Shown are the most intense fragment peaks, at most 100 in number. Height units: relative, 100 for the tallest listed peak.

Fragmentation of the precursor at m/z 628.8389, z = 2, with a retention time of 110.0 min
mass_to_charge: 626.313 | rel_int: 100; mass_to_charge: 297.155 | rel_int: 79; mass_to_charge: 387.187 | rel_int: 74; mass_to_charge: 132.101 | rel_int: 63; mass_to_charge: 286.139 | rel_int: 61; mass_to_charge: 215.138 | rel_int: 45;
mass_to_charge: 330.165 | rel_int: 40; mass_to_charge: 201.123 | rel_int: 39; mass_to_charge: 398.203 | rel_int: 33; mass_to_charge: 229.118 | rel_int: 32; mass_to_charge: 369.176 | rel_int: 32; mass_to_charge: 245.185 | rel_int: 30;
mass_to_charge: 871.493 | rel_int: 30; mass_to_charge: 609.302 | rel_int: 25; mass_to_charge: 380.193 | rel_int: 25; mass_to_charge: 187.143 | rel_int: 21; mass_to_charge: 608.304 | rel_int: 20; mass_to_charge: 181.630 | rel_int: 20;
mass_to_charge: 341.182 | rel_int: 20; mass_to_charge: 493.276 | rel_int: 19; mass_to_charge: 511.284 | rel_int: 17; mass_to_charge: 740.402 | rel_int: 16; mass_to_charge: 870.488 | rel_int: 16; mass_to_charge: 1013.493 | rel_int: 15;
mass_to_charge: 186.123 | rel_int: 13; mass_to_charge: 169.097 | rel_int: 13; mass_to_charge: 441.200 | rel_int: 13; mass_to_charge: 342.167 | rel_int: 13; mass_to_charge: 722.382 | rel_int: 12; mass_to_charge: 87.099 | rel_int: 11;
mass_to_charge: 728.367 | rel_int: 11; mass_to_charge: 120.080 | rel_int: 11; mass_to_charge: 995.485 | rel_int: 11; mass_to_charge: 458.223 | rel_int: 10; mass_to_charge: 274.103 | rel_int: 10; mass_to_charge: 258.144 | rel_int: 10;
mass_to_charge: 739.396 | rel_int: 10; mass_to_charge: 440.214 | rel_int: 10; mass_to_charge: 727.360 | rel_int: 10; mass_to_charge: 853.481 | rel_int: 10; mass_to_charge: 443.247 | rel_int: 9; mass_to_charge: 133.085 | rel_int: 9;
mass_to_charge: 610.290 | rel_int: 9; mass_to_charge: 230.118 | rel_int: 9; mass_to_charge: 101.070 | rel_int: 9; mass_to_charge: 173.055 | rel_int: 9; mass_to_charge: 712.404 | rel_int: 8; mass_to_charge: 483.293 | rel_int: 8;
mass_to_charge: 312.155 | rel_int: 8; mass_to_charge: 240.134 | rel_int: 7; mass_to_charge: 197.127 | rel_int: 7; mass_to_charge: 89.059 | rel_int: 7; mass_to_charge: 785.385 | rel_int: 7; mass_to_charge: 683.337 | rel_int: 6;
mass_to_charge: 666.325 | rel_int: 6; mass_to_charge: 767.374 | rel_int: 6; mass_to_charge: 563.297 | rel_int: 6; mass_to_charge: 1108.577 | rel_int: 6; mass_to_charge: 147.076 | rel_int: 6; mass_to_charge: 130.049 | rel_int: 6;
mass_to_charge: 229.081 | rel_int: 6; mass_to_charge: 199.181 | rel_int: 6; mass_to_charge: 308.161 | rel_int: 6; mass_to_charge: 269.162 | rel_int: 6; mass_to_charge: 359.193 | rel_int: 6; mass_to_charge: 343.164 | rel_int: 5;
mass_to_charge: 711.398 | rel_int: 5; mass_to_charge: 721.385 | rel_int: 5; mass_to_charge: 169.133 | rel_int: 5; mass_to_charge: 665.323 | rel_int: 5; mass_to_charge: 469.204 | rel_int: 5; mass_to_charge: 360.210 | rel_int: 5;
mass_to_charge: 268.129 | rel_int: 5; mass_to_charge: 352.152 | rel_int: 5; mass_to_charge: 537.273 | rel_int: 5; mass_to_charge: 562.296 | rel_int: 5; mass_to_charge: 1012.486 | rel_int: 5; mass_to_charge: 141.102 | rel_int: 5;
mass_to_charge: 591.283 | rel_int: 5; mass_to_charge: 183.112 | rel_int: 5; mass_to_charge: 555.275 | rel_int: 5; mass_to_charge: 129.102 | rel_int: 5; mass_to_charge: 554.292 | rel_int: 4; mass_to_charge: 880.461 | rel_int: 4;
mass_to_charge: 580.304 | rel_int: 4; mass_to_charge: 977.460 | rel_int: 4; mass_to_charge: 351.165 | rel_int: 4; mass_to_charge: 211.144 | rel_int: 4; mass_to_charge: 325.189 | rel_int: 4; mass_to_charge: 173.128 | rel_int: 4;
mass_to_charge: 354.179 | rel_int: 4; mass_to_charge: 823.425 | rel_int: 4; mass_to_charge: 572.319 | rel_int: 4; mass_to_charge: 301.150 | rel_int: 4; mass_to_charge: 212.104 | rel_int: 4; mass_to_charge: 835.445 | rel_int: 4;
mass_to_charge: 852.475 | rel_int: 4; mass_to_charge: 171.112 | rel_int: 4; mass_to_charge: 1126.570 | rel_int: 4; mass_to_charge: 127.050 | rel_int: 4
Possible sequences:
- GDLTPAQTLDLL [very strong]
Mods: none; Calculated mass: 1255.6660 Da; Explained intensity: 47%
Ions assigned:
m/z 626.313: internal PAQTLD
m/z 297.155: internal PAQ
m/z 387.187: b4+
m/z 132.101: y1+
m/z 286.139: b3+
m/z 330.165: internal DLT
m/z 398.203: internal TPAQ
m/z 369.176: b4-H2O+
m/z 245.185: y2+
m/z 511.284: internal PAQTL
m/z 870.488: y8+
m/z 458.223: internal QTLD
m/z 258.144: a3+
m/z 443.247: internal TLDL
m/z 101.070: Imm-Q
m/z 173.055: b2+
m/z 312.155: internal DLT-H2O
m/z 683.337: b7+
m/z 359.193: a4+
m/z 665.323: b7-H2O+
m/z 360.210: y3+
m/z 268.129: b3-H2O+
m/z 537.273: b6-H2O+
m/z 1012.486: b10+
m/z 555.275: b6+
m/z 301.150: internal AQT
m/z 852.475: y8-H2O+

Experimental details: The sample derives from Arabidopsis thaliana. Sample conditions: genotype: DCS2 overexpression (YFP tag); treatment: immunoprecipitation bait DCS2 (YFP tag). Digestion was done with trypsin. How were the spectra acquired? On Orbitrap Fusion, using HCD.